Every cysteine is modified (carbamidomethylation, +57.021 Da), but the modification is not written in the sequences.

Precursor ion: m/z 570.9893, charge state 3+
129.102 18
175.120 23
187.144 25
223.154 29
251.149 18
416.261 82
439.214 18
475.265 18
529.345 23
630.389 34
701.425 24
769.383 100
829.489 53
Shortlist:
  ERIPASDLGAATIAVAR (0.90)
PTMs: none
Chemical formula: C73H127N23O24
Theoretical neutral mass: 1709.9424 Da
Precursor error: +2.1 ppm
Share of listed intensity explained: 73%
Bond coverage: 7 of 16
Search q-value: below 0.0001
Precursor neutral mass: 1709.946 Da
Fragment matches: y1 = 175.120; y4 = 416.261; y5 = 529.345; y6 = 630.389; y7 = 701.425; y9 = 829.489; b7 = 769.383

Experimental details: The sample was obtained from Microbacterium sp. Conditions of this sample: strain: Viu2A. Proteolytic enzyme: trypsin. The experiment used Q Exactive HF as its mass spectrometer.